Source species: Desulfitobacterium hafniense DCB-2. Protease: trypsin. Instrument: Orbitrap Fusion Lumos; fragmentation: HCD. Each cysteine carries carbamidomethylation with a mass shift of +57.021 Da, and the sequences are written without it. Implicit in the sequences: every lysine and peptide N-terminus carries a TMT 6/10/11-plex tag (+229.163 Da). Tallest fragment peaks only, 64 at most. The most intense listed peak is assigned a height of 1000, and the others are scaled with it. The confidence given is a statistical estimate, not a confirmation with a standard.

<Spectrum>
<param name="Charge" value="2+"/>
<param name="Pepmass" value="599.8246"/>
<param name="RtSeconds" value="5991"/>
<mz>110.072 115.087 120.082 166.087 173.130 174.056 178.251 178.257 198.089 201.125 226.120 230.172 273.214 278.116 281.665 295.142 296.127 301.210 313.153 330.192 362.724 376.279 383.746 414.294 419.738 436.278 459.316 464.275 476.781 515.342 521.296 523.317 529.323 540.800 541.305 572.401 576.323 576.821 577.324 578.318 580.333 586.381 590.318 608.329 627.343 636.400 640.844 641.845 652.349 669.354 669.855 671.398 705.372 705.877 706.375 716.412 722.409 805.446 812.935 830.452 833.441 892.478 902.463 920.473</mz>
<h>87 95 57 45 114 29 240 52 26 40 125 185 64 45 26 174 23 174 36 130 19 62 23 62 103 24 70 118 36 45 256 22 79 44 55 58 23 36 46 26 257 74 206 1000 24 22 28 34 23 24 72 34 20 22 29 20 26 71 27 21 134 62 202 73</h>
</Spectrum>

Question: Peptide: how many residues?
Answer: The peptide is 9 residues long.

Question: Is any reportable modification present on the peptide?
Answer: None to report.

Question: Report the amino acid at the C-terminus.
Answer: The residue is phenylalanine (F).

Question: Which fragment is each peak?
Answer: y1 +F = 166.087, b1 +A = 301.210, b2 +Y = 464.275, b3 +G = 521.296, b4 +S = 608.329, b6 +PQ = 833.441, b7 +S = 920.473, b4-H2O = 590.318, b7-H2O = 902.463, a1 = 273.214, a2 = 436.278, a4 = 580.333, a6 = 805.446, a7 = 892.478, int SL-CO = 173.130, int SL = 201.125, int PQ = 226.120, int SPQ-H2O = 295.142, int SPQ = 313.153, F immonium = 120.082, cleaved tag = 230.172

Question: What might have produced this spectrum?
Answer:
* AYGSPQSLF 99%

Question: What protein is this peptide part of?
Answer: Aldehyde oxidase and xanthine dehydrogenase molybdopterin binding (Dhaf_3146, B8G1B6), residues 535 to 543.

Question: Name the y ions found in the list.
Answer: y1.

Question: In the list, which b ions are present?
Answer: b1, b2, b3, b4, b6 and b7.

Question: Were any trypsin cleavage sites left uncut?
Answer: Zero.